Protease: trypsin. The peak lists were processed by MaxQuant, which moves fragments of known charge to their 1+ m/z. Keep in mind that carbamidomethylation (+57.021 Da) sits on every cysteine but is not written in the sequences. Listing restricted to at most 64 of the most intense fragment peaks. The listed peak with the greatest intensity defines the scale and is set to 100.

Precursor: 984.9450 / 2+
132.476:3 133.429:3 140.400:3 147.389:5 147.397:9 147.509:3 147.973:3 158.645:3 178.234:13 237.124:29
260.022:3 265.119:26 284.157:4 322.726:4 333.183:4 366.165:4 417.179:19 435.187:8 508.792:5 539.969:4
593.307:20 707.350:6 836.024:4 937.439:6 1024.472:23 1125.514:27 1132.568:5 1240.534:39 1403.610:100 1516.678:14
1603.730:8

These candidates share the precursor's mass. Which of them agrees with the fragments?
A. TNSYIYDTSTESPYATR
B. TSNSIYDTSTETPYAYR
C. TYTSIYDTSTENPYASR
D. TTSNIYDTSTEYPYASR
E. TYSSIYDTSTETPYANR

Answer C: TYTSIYDTSTENPYASR. Matching the b and y ions to the spectrum gives 0 for A, 0 for B, 12 for C, 2 for D and 1 for E.

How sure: 0.99
Fragment assignments:
1403.61  y12
1240.53  y11
237.12  a2
1125.51  y10
265.12  b2
1024.47  y9
593.31  y5
1516.68  y13
435.19  b4-18
1603.73  y14
707.35  y6
937.44  y8
333.18  y3
366.17  b3